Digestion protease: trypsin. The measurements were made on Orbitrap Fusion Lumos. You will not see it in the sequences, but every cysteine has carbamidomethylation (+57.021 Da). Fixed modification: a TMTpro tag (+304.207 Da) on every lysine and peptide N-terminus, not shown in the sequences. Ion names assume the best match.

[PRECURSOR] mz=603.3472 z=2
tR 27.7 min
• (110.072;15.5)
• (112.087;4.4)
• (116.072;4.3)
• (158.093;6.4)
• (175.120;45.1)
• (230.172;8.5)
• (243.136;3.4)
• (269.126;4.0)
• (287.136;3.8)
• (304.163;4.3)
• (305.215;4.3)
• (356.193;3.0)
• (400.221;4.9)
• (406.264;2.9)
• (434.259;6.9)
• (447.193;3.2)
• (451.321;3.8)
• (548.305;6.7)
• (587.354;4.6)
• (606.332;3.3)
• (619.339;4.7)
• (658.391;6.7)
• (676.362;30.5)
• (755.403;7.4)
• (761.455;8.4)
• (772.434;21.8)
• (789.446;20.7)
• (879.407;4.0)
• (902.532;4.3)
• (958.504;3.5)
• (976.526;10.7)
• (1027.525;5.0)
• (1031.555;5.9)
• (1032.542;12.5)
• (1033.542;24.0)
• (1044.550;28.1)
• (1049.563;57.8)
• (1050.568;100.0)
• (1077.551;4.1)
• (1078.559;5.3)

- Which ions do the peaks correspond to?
  112.087 → immonium R-NH3
158.093 → y1-NH3
175.120 → y1
287.136 → y2-NH3
304.163 → y2
305.215 → tag ion
356.193 → internal NAGL
400.221 → y3-NH3
406.264 → a1
434.259 → b1
548.305 → b2
587.354 → y5
619.339 → b3
658.391 → y6
676.362 → b4
755.403 → y7-NH3
761.455 → a5
772.434 → y7
789.446 → b5
902.532 → b6

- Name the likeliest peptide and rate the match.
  {"ENAGLLER": "high, 99%"}